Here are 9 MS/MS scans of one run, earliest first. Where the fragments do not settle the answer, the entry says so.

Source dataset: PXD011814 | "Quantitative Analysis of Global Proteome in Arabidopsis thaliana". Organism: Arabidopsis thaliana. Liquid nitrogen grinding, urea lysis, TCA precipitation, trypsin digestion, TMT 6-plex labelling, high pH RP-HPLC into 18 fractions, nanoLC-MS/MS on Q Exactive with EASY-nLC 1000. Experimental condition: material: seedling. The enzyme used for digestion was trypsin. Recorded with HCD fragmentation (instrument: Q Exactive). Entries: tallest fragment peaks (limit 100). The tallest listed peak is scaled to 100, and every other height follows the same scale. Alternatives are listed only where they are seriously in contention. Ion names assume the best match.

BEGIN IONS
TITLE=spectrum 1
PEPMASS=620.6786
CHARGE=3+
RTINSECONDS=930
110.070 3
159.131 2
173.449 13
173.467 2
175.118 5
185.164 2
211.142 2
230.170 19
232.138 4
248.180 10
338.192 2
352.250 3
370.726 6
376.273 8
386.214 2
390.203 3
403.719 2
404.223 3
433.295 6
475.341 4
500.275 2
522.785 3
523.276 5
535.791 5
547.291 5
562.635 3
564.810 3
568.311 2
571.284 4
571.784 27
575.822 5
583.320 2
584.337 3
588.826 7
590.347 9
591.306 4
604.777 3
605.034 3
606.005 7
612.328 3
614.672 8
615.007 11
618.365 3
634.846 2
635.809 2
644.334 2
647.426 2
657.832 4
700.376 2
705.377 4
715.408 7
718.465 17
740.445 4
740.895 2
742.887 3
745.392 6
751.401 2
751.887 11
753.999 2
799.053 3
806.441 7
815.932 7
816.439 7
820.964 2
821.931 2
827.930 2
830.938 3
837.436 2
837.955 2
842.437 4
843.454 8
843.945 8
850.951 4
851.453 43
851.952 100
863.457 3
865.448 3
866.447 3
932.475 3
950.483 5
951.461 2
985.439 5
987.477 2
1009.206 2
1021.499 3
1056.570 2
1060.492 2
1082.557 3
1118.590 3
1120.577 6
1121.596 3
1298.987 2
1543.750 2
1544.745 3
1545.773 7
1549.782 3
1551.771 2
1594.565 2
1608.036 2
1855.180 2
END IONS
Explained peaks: y1 376.273; y2 433.295; y4 647.426; y5 718.465; y8 1056.570; b1 390.203; b6²⁺ 571.784; b8²⁺ 657.832; b10²⁺ 742.887; b9-H2O²⁺ 705.377; p-H2O³⁺ 614.672; p-NH3³⁺ 615.007; tag ion 230.170
Rank 1: (+229.16)-C(+57.02)K(+229.16)GNSDATLGK(+229.16), carrying a sodium ion in place of a proton (+21.982 Da) at an undetermined site [0.90]

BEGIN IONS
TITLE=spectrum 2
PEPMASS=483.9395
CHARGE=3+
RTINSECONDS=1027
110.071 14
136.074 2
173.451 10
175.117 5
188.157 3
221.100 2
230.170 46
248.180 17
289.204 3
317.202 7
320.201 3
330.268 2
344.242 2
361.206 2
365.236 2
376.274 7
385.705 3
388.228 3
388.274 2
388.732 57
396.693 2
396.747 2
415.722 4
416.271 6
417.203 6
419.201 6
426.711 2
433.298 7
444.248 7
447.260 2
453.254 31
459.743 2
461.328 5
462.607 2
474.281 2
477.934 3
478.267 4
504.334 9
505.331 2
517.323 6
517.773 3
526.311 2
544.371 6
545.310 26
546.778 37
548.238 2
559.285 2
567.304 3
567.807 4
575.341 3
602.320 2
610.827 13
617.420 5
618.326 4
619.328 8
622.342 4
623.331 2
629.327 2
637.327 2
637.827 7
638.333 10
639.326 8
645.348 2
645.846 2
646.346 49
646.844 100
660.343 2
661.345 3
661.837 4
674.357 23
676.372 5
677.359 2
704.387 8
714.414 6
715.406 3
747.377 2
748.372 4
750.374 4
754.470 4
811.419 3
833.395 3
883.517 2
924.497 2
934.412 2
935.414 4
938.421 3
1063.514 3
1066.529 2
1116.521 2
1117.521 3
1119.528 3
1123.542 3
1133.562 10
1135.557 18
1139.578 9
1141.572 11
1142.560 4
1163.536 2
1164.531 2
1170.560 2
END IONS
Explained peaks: y1 376.274; y2 433.298; y3 504.334; y4 617.420; y5 754.470; y6²⁺ 453.254; y7²⁺ 517.773; y8²⁺ 567.304; b1 317.202; b2 416.271; b3 545.310; b5 833.395; b5²⁺ 417.203; y6-H2O²⁺ 444.248; a1 289.204; a2 388.274; a3 517.323; p-H2O³⁺ 477.934; p-NH3³⁺ 478.267; immonium H 110.071; tag ion 230.170; y8²⁺ M+1 567.807
Rank 1: (+229.16)-SVEEHLAGK(+229.16) + a sodium ion in place of a proton (+21.982 Da) (site open) [0.90]

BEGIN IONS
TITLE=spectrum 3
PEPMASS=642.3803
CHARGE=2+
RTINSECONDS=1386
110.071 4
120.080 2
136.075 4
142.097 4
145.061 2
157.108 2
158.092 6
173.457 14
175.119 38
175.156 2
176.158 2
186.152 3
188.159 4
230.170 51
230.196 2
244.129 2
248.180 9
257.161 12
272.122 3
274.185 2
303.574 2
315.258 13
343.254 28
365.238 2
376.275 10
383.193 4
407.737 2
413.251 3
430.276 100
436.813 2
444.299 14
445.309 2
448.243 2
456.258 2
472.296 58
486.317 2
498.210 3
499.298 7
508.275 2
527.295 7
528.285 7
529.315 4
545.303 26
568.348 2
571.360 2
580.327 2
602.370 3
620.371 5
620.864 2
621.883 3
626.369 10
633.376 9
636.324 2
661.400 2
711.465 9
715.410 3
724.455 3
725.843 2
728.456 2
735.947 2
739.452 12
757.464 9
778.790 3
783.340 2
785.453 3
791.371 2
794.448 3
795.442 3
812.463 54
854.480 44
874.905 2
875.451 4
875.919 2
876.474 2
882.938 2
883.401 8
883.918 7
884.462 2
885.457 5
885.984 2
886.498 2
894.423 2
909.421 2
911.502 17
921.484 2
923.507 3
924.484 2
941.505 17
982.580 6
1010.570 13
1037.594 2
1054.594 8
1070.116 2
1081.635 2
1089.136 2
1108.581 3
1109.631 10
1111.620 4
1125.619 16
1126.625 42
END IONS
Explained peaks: y1 175.119; y2 274.185; y4 430.276; y5 545.303; y7 715.410; y8 812.463; y9 941.505; b1 343.254; b2 472.296; b4 626.369; b5 739.452; b6 854.480; b7 911.502; b8 1010.570; b9 1109.631; y1-H2O 157.108; y1-NH3 158.092; y2-NH3 257.161; y4-NH3 413.251; y9-NH3 924.484; a1 315.258; a2 444.299; a8 982.580; p-H2O²⁺ 633.376; int. N(+0.98)GV 272.122; int. PGLN(+0.98) 383.193; tag ion 230.170
Rank 1: (+229.16)-LEPGLN(+0.98)GVVR [0.99]
Intensity explained: 65%
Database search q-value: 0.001

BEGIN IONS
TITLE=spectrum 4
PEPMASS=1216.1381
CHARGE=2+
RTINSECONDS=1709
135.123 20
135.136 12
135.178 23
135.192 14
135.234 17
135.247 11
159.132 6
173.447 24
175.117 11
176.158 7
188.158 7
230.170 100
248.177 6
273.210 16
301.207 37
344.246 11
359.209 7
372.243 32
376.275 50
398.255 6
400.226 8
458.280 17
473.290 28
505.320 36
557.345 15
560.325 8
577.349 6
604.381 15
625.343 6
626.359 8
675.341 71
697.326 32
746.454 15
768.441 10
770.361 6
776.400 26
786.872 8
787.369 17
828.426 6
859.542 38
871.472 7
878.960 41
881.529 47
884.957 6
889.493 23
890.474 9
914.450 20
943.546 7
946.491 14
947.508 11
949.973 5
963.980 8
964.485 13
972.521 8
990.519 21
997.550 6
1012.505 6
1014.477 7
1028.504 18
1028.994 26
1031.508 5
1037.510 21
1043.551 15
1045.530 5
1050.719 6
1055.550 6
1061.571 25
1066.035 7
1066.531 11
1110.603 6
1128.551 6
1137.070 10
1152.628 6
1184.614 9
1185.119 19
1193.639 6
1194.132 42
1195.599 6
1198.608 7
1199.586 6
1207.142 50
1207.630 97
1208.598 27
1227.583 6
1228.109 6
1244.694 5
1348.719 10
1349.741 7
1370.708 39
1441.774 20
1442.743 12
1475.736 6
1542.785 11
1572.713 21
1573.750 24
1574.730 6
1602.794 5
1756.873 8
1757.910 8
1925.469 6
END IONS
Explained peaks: y1 376.275; y2 505.320; y3 604.381; y5 746.454; y6 859.542; y8 1110.603; y10 1370.708; y11 1441.774; y12 1542.785; y14²⁺ 878.960; y18²⁺ 1066.035; b1 301.207; b2 372.243; b3 473.290; b4 560.325; b5 675.341; b6 776.400; b7 889.493; b8 990.519; b9 1061.571; b13 1572.713; b15 1756.873; b7-H2O 871.472; b8-H2O 972.521; b9-H2O 1043.551; a1 273.210; a2 344.246; p-H2O²⁺ 1207.142; p-NH3²⁺ 1207.630; tag ion 230.170; y18²⁺ M+1 1066.531
Rank 1: (+229.16)-AATSDTLTAPYNDIAAVEK(+229.16) with a sodium ion in place of a proton (+21.982 Da); the site is not settled [0.90]

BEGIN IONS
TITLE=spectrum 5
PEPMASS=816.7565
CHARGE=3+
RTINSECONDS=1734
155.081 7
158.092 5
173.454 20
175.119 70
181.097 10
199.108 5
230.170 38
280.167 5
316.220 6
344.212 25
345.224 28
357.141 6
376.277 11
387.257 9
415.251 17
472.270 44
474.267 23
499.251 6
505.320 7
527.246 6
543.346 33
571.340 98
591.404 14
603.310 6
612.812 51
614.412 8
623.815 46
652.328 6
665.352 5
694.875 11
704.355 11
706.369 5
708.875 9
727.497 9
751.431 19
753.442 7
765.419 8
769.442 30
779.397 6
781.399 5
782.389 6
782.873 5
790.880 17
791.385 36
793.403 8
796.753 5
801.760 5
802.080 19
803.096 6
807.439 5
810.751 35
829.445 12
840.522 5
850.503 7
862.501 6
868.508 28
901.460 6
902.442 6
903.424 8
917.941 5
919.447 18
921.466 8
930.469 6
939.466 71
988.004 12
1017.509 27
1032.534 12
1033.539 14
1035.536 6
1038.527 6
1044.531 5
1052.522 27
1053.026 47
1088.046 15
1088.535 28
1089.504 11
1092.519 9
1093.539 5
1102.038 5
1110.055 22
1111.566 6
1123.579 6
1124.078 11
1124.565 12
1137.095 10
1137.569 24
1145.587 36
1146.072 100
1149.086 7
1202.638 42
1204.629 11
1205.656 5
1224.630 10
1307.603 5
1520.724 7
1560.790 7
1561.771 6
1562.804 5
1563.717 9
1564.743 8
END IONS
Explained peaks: y1 175.119; y3 345.224; y4 474.267; y5 603.310; y6 704.355; y7 791.385; y8 919.447; y9 1032.534; y11 1202.638; y15²⁺ 790.880; y18²⁺ 939.466; y20²⁺ 1017.509; y21²⁺ 1053.026; b1 344.212; b2 415.251; b3 472.270; b4 571.340; b6 769.442; b7 868.508; y1-NH3 158.092; y15-NH3 1563.717; b6-H2O 751.431; b7-H2O 850.503; a1 316.220; a2 387.257; a4 543.346; p-H2O³⁺ 810.751; p²⁺ 1224.630; int. PG 155.081; int. PT-H2O 181.097; int. PT 199.108; tag ion 230.170; y9 M+1 1033.539
Rank 1: (+229.16)-NAGVPTVPGSDGLLQSTEEAVR plus a sodium ion in place of a proton (+21.982 Da), site not determined [0.90]

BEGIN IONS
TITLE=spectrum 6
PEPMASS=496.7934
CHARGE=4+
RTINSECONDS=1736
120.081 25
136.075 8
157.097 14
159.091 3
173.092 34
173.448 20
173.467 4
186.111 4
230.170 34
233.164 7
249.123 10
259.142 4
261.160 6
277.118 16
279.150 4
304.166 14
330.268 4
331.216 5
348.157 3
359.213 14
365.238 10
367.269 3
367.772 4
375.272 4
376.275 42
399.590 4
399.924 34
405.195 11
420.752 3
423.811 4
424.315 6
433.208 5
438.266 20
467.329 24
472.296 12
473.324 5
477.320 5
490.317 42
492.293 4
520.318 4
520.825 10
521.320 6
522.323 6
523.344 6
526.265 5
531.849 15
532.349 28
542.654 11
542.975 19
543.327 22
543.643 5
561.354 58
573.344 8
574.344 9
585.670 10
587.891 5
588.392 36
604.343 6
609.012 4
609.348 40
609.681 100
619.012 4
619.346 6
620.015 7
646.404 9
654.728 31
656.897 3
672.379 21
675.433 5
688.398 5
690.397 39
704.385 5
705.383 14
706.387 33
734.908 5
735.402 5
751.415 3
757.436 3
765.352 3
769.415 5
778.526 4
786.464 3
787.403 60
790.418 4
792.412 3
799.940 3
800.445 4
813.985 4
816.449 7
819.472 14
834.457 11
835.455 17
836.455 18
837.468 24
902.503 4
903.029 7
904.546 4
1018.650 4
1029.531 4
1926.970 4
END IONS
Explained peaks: y1 376.275; y2²⁺ 367.269; y3²⁺ 423.811; y4²⁺ 467.329; y5²⁺ 531.849; y6²⁺ 588.392; y7²⁺ 656.897; y7³⁺ 438.266; y10³⁺ 542.654; b1 359.213; b2 472.296; b4 672.379; a1 331.216; p-H2O⁴⁺ 492.293; tag ion 230.170
Rank 1: (+229.16)-ELAEDIESLK(+229.16)K(+229.16) and a sodium ion in place of a proton (+21.982 Da), position not fixed by the fragments [0.90]

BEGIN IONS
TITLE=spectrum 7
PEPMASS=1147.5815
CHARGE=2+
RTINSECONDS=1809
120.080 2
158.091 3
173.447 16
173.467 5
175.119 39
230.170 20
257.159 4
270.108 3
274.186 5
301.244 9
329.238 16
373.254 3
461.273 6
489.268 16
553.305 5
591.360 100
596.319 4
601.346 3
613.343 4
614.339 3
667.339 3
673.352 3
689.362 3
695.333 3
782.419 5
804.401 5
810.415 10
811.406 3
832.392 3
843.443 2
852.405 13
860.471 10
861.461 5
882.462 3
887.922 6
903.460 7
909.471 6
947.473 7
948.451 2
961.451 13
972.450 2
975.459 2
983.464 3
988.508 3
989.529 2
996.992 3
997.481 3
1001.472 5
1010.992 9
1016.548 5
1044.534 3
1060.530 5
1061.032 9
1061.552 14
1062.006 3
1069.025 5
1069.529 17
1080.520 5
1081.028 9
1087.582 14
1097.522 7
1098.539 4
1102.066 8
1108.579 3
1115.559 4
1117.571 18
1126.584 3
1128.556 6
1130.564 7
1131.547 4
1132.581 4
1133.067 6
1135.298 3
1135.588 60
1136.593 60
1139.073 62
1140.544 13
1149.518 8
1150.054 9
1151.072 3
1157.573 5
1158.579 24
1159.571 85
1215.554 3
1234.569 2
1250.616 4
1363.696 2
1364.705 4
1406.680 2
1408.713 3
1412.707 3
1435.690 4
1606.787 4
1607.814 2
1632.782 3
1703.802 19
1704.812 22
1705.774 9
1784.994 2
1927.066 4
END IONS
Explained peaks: none
Rank 1: no reliable match

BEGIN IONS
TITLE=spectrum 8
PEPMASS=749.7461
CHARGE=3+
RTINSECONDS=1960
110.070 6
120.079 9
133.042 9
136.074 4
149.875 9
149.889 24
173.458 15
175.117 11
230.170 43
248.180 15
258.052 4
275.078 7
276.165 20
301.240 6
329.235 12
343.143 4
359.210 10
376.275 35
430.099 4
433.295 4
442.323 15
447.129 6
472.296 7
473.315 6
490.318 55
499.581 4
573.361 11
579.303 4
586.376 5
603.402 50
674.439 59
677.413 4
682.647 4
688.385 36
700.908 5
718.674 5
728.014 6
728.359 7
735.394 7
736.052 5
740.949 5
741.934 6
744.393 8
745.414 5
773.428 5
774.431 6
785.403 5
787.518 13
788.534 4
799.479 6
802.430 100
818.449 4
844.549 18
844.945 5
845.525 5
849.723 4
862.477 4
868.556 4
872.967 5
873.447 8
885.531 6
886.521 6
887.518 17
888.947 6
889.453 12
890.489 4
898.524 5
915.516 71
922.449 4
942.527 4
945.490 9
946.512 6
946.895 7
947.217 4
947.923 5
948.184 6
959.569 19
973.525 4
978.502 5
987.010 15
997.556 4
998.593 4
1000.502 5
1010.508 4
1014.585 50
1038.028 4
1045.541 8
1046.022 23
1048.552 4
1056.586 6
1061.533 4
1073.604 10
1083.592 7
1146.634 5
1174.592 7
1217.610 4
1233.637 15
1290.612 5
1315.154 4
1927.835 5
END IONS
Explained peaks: y1 376.275; y2 490.318; y3 603.402; y4 674.439; y5 787.518; y6 844.549; y7 959.569; y8 1073.604; y9 1233.637; b1 329.235; b2 442.323; b3 573.361; b4 688.385; b5 802.430; b6 915.516; b7 1014.585; y3-NH3 586.376; y8-NH3 1056.586; b5-NH3 785.403; b7-NH3 997.556; a1 301.240; a5 774.431; a6 887.518; int. C(+57.02)N 275.078; int. C(+57.02)NN(+0.98)G 447.129; immonium C(cam) 133.042; tag ion 230.170
Rank 1: (+229.16)-VIMDNLVC(+57.02)NN(+0.98)GLALNK(+229.16) [0.95]
Intensity explained: 59%
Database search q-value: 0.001

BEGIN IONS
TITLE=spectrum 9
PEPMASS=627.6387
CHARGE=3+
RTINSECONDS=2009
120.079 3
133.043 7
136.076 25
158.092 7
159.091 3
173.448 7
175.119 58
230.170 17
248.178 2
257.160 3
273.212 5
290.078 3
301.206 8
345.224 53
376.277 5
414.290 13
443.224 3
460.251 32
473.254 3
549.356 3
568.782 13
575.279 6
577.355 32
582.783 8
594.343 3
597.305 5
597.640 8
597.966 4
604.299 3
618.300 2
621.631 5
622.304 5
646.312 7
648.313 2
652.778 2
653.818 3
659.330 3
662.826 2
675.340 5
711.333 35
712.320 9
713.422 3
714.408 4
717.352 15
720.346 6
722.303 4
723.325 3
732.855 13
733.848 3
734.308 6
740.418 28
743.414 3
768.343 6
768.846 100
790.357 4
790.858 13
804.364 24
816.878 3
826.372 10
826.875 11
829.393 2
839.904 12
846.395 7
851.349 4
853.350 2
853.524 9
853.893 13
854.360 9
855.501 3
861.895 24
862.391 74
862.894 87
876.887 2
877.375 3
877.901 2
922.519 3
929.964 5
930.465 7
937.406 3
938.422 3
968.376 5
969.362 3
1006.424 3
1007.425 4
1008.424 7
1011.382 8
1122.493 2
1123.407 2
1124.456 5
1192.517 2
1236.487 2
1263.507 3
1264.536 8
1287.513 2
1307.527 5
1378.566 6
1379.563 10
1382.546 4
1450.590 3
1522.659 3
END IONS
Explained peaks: none
Rank 1: none found